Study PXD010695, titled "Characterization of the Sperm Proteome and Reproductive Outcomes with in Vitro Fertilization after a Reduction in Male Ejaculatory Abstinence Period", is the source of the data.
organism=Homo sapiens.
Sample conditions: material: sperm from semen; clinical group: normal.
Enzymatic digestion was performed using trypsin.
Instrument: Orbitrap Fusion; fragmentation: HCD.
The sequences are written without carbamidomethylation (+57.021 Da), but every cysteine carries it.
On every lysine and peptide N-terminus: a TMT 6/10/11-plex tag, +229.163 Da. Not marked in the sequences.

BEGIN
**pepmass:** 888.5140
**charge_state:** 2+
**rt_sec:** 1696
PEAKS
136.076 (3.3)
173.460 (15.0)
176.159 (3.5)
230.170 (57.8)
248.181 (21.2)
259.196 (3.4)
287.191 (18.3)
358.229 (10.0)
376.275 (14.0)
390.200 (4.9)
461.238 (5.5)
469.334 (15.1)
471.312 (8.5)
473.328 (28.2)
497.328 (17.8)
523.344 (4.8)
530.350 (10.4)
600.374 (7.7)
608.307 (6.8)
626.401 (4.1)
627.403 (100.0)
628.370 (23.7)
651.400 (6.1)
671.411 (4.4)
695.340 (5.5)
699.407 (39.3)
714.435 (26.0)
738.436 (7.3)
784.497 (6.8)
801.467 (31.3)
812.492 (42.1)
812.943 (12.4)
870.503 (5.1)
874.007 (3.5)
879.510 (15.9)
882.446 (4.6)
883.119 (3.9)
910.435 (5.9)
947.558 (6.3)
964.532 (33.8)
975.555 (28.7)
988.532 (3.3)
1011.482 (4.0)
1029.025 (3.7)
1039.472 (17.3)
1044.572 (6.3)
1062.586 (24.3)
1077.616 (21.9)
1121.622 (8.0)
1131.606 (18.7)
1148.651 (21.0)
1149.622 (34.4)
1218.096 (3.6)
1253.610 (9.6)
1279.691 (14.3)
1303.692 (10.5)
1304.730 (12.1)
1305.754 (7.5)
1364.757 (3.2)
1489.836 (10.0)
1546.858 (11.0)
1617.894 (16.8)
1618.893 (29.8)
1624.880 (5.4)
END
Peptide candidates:
- GPIMALYSSPGPK, 99%
PTMs: only the fixed ones
Precursor mass error: +4.3 ppm
Share of listed intensity explained: 73%
Cleavages seen: 11 of 12
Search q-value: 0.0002
Organism: Homo sapiens
Order not fixed by the main ion series: P2-I3
Annotated peaks:
376.275: y1
473.328: y2
530.350: y3
627.403: y4
714.435: y5
801.467: y6
964.532: y7
1077.616: y8
1148.651: y9
1279.691: y10
1489.836: y12
287.191: b1
497.328: b3
628.370: b4
699.407: b5
812.492: b6
975.555: b7
1062.586: b8
1149.622: b9
1303.692: b11
1044.572: b8-H2O
1131.606: b9-H2O
259.196: a1
469.334: a3
600.374: a4
671.411: a5
784.497: a6
947.558: a7
1121.622: a9
879.510: parent-H2O(2+)
136.076: Imm-Y
230.170: cleaved tag